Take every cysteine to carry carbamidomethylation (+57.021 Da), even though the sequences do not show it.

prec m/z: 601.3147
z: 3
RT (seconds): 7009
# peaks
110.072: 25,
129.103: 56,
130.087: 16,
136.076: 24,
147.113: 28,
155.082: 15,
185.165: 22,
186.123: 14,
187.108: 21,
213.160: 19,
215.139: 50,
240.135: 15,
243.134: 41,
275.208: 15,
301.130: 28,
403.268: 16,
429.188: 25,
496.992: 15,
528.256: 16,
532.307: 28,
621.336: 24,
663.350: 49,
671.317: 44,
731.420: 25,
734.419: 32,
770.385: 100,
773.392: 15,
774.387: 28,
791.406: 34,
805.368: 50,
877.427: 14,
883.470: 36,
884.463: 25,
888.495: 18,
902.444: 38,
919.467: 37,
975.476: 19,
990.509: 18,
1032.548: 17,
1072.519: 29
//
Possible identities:
  LEYHQVIQQMEQKK, 99%
Mods: none; Precursor error: +1.7 ppm; Neutral mass: 1800.922 Da; Order not shown by the fragments: L1-E2, Y3-Q5
Ions assigned:
147.11: y1
275.21: y2
403.27: y3
532.31: y4
663.35: y5
791.41: y6
919.47: y7
1032.55: y8
243.13: b2
671.32: b5
770.39: b6
883.47: b7
129.10: y1-H2O
130.09: y1-NH3
773.39: y6-H2O
774.39: y6-NH3
902.44: y7-NH3
621.34: y10-H2O²⁺
215.14: a2
185.17: int VI-CO
213.16: int VI
301.13: int YH
429.19: int YHQ
528.26: int YHQV
110.07: imm H
136.08: imm Y

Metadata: The sample under study is from Homo sapiens. Recorded for this sample: strain: HEK293T; material: cells; method: Q Exactive, data-dependent MS/MS. The sample was digested using trypsin. Fragmentation used: HCD.